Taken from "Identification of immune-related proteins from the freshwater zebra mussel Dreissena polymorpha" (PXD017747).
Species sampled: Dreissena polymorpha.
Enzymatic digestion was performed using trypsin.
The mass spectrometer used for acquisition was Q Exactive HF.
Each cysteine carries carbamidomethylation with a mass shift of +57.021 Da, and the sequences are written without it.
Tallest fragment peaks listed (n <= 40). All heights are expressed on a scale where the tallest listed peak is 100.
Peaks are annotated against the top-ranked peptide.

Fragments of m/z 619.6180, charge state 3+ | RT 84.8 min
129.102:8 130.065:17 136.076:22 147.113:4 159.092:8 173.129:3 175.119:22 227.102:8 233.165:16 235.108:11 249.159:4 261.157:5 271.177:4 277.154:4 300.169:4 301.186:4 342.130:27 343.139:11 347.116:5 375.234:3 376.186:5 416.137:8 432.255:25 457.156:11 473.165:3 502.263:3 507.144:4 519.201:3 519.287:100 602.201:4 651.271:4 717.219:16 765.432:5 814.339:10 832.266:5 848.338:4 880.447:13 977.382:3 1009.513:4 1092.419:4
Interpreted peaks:
| m/z | ion |
|---|---|
| 175.119 | y1 |
| 375.234 | y3 |
| 432.255 | y4 |
| 519.287 | y5 |
| 765.432 | y7 |
| 880.447 | y8 |
| 1009.513 | y9 |
| 261.157 | b2 |
| 376.186 | b3 |
| 848.338 | b7 |
| 977.382 | b8 |
| 1092.419 | b9 |
| 271.177 | y2-NH3 |
| 502.263 | y5-NH3 |
| 233.165 | a2 |
| 227.102 | internal-PE |
| 342.130 | internal-DPE |
| 457.156 | internal-DPED |
Sequence: LFDPEDMEDFVSGSLR (confidence 99%)
Precursor error: +1.3 ppm
Explained intensity: 62%
From protein: Uncharacterized protein (DPMN_178346, A0A9D4EF11)
Protein's organism: Dreissena polymorpha
Neutral mass: 1855.832 Da
Order not shown by the fragments: L1-F2, P4-M7, F10-V11, S14-L15